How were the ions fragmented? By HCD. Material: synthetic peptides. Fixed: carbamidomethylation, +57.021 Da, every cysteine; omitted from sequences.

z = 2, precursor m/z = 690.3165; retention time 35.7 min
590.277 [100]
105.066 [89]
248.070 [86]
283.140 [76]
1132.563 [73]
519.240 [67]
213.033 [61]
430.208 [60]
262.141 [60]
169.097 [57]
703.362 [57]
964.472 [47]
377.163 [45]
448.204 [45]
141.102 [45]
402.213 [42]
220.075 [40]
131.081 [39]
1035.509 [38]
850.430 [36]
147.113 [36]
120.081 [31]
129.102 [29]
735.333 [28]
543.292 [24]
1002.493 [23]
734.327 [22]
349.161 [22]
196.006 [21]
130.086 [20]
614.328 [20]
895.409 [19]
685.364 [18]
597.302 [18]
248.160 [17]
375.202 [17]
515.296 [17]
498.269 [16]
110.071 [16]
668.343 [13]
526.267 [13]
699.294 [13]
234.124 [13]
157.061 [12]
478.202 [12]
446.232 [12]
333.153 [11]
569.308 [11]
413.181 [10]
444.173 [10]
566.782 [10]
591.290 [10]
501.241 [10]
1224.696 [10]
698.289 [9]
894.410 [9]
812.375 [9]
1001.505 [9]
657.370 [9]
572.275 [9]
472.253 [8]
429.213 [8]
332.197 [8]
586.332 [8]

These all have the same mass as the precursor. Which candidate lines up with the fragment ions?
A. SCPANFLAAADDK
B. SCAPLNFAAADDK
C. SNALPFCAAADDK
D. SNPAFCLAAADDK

The answer is A. A count of matched b and y ions gives 13 for A, 10 for B, 6 for C and 7 for D.

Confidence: 0.99
Marked peaks:
m/z 590.28: y6
m/z 248.07: b2
m/z 283.14: internal PAN
m/z 1132.56: y11
m/z 519.24: y5
m/z 430.21: internal PANF
m/z 262.14: y2
m/z 169.10: internal PA
m/z 703.36: y7
m/z 964.47: y9
m/z 377.16: y3
m/z 448.20: y4
m/z 141.10: internal PA-28
m/z 220.08: a2
m/z 1035.51: y10
m/z 850.43: y8
m/z 147.11: y1
m/z 120.08: imm F
m/z 129.10: y1-18
m/z 543.29: internal PANFL
m/z 130.09: y1-17
m/z 614.33: internal PANFLA
m/z 375.20: internal NFL
m/z 333.15: internal ANF
m/z 566.78: y11^2
m/z 332.20: internal FLA